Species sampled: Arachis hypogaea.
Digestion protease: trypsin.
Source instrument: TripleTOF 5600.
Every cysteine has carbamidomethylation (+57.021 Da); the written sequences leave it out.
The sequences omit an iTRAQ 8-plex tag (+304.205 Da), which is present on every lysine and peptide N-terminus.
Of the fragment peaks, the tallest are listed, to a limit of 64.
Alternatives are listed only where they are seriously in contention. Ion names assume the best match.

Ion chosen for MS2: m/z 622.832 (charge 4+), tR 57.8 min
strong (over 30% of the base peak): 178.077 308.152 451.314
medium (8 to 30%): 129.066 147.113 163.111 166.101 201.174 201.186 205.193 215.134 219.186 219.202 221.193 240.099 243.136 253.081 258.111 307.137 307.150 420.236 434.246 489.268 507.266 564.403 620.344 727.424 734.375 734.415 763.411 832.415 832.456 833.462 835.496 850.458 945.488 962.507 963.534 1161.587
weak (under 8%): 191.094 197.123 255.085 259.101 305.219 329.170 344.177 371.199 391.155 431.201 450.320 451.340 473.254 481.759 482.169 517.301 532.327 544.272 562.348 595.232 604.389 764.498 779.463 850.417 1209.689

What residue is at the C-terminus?
K, lysine.

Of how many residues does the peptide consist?
A total of 17 residues.

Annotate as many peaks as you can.
451.314 [y1+] | 564.403 [y2+] | 835.496 [y5+] | 420.236 [b1+] | 507.266 [b2+] | 620.344 [b3+] | 833.462 [b5+] | 962.507 [b6+] | 1161.587 [b8+] | 489.268 [b2-H2O+] | 945.488 [b6-NH3+]

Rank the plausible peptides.
  DSINVEQAFLTMAAEIK (0.99)

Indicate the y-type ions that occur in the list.
y1, y2 and y5.

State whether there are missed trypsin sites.
Missed sites: 0.

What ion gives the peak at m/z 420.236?
Ion b1+ is the peak at m/z 420.236: the first residue (D), charge 1+.

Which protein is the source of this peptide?
Ras-related protein (Ahy_A04g021264, A0A445DJU2), residues 191 to 207 (other genes whose proteins hold it: 1).